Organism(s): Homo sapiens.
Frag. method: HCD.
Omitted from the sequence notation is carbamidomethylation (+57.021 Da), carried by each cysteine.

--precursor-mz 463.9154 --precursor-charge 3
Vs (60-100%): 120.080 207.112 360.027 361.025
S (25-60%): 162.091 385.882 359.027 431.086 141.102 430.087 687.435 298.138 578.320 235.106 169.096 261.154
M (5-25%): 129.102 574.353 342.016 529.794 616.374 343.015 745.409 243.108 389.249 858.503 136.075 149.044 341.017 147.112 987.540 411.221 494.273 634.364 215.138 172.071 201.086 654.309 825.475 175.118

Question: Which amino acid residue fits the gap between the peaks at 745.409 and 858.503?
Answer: Observed 113.094, residue mass 113.084, matched to leucine or isoleucine (L/I).

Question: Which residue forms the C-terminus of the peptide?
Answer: L/I (leucine or isoleucine).

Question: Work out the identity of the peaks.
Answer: y3 = 389.249, y5 = 616.374, y6 = 745.409, y7 = 858.503, y8 = 987.540, y8++ = 494.273, y9++ = 529.794, y10++ = 578.320, y10+++ = 385.882, b2 = 235.106, a2 = 207.112, internal PAEIEN = 654.309, immonium F = 120.080

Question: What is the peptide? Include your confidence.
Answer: FSPAEIENIKEL [90%]